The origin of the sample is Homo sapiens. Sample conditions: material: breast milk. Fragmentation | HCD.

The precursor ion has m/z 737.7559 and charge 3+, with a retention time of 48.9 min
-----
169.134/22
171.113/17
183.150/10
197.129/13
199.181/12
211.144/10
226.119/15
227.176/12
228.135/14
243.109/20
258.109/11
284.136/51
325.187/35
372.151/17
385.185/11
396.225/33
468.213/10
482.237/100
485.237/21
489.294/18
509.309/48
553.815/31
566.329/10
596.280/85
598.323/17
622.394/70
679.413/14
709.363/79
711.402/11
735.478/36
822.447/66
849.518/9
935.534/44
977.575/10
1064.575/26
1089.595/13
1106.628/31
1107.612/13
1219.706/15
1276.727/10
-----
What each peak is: y2 +HQ = 284.136 | y3 +T = 385.185 | y4 +P = 482.237 | y5 +N = 596.280 | y6 +L = 709.363 | y7 +L = 822.447 | y8 +L = 935.534 | y9 +E = 1064.575 | b2 +AV = 171.113 | b6 = 566.329 | b7 +L = 679.413 | b12 = 1276.727 | internal-VP-CO = 169.134 | internal-VP = 197.129 | internal-LL-CO = 199.181 | internal-LL = 227.176 | internal-VQ = 228.135 | internal-NQ = 243.109 | internal-QE = 258.109 | internal-PVQ = 325.187 | internal-NQE = 372.151 | internal-PVQA = 396.225 | internal-LNQE = 485.237 | internal-PVQAL = 509.309 | internal-PVQALL = 622.394
Best candidate: AVPVQALLLNQELLLNPTHQ [0.99]
Monoisotopic mass: 2210.2423 Da
Share of listed intensity explained: 77%
Bonds covered: 11 of 19
Organism: Homo sapiens
Residues the ladder does not order: A1-V2, P3-A6, L8-Q11, H19-Q20